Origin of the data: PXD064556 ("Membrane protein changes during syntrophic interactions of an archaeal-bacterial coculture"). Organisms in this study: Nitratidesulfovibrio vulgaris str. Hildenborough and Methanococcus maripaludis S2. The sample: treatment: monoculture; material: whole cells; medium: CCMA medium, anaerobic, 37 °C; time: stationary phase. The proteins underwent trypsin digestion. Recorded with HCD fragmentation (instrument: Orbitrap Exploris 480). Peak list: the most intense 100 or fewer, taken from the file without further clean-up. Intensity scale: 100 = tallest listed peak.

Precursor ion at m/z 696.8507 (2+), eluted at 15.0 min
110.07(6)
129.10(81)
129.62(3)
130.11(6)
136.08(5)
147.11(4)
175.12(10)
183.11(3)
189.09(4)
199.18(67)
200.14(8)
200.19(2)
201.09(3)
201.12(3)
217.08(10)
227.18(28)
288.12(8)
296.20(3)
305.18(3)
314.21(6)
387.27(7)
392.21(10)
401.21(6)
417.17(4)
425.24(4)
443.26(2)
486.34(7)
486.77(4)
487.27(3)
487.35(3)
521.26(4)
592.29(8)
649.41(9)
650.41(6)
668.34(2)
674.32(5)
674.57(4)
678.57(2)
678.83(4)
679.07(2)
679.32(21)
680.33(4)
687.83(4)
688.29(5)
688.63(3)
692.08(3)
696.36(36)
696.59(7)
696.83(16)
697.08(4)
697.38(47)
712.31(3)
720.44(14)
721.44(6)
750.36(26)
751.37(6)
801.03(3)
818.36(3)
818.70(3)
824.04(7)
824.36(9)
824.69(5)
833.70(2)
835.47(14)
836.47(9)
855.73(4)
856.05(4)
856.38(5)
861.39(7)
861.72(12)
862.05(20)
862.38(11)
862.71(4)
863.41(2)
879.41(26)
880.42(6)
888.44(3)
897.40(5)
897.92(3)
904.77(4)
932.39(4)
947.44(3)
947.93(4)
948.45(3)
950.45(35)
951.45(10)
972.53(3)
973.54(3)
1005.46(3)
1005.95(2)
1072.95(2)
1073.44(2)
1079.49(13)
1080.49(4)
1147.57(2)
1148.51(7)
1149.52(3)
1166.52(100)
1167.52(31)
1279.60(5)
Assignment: IISEAEASAESSAK
Assignment confidence: very high, 99%
Modified residues: none
Share of listed intensity explained: 60%
Cleavages seen: 12 of 13
Organism: Methanococcus maripaludis
Observed mass: 1391.687 Da
Peak assignments: 1166.52 [y12], 129.10 [y1-H2O], 199.18 [a2], 950.45 [y10], 1167.52 [y12 isotope], 227.18 [b2], 879.41 [y9], 750.36 [y8], 679.32 [y7], 1079.49 [y11], 862.38 [y9-NH3], 217.08 [int. SE], 392.21 [y4], 951.45 [y10 isotope], 592.29 [y6], 200.14 [y2-H2O], 288.12 [int. SEA], 1148.51 [y12-H2O], 861.39 [y9-H2O], 880.42 [y9 isotope], 751.37 [y8 isotope], 130.11 [y1-H2O isotope], 314.21 [b3], 1279.60 [y13], 417.17 [int. SEAE], 147.11 [y1], 680.33 [y7 isotope], 1080.49 [y11 isotope], 425.24 [b4-H2O], 521.26 [y5], 189.09 [int. SE-CO], 201.09 [int. EA], 201.12 [y2-NH3], 305.18 [y3], 296.20 [b3-H2O], 200.19 [a2 isotope], 443.26 [b4]